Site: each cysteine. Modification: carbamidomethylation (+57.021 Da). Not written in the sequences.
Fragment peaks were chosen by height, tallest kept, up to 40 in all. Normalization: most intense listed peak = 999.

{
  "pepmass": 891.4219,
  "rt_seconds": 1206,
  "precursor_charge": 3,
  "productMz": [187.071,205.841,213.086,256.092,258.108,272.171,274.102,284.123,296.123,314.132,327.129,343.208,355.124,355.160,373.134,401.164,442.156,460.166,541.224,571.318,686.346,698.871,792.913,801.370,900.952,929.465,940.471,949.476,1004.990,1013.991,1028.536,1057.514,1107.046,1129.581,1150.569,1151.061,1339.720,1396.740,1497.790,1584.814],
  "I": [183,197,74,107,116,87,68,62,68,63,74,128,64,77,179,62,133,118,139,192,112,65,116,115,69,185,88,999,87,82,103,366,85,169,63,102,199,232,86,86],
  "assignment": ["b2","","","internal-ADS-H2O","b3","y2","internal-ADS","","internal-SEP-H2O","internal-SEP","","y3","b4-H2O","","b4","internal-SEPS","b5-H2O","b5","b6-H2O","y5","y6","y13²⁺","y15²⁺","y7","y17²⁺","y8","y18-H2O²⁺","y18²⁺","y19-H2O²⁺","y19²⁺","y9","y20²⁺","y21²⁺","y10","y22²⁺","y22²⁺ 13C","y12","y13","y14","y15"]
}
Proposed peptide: N[+0.9840]AADSVSEPSESTGPITVKDDVEAPR
Assignment confidence: high
Also possible: none found
Modified residues: deamidation on N1; Precursor mass error: -0.8 ppm; Share of listed intensity explained: 91%; Bond coverage: 20 of 25; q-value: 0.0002; Measured neutral mass: 2671.244 Da; Stretches of unproven order: N1-A2, S10-E11, P15-I16, V22-E23, P25-R26

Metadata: The material is from Mus musculus. Sample details: genotype: wild type; treatment: anti-MCCA antibody pull-down. enzyme=trypsin. Spectra were acquired by HCD fragmentation; the instrument was Q Exactive.